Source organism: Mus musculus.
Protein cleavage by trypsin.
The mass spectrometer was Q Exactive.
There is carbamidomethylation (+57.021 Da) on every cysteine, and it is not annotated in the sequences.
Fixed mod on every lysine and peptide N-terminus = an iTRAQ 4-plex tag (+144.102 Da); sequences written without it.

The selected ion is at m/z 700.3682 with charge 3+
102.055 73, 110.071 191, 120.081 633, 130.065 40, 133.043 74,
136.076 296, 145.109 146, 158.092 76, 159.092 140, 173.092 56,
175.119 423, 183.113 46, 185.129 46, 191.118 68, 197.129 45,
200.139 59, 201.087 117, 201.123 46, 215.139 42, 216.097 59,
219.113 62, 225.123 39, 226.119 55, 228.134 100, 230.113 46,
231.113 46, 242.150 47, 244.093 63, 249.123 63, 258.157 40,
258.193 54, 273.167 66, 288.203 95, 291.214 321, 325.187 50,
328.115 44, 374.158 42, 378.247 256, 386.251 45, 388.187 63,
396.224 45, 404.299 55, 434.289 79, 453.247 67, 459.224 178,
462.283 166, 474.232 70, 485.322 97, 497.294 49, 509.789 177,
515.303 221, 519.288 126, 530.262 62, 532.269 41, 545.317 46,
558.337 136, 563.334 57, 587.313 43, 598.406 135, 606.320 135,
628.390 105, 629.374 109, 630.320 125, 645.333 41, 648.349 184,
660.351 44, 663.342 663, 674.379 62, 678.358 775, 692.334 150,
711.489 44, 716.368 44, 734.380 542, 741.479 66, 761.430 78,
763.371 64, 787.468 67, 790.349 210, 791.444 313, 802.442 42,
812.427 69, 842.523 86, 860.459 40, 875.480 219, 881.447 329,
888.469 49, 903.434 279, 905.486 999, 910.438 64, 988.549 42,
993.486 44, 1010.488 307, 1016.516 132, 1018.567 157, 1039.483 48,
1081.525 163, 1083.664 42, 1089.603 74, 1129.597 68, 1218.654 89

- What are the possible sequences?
  LGFTDLNLAEFAGSGSTVR, 99%

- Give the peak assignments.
  175.119 (y1+); 519.288 (y5+); 606.320 (y6+); 663.342 (y7+); 734.380 (y8+); 881.447 (y9+); 1010.488 (y10+); 1081.525 (y11+); 258.193 (b1+); 462.283 (b3+); 563.334 (b4+); 678.358 (b5+); 791.444 (b6+); 905.486 (b7+); 1018.567 (b8+); 1089.603 (b9+); 1218.654 (b10+); 158.092 (y1-NH3+); 645.333 (y7-H2O+); 716.368 (y8-H2O+); 545.317 (b4-H2O+); 660.351 (b5-H2O+); 434.289 (a3+); 173.092 (internal AE-CO); 183.113 (internal TV-H2O); 185.129 (internal LA); 191.118 (internal FA-CO); 200.139 (internal LN-CO); 201.087 (internal AE); 201.123 (internal TV); 216.097 (internal AGS); 219.113 (internal FA); 228.134 (internal LN); 231.113 (internal FT-H2O); 249.123 (internal FT); 102.055 (E immonium); 120.081 (F immonium); 145.109 (tag ion)

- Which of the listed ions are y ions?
  y1, y5, y6, y7, y8, y9, y10 and y11.

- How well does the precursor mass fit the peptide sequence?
  Using the theoretical m/z of 700.3678, one obtains an error of +0.5 ppm.

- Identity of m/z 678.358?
  The signal at m/z 678.358 corresponds to b5+, namely the first 5 residues (LGFTD), charge 1+.

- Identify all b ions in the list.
  b1, b3, b4, b5, b6, b7, b8, b9 and b10.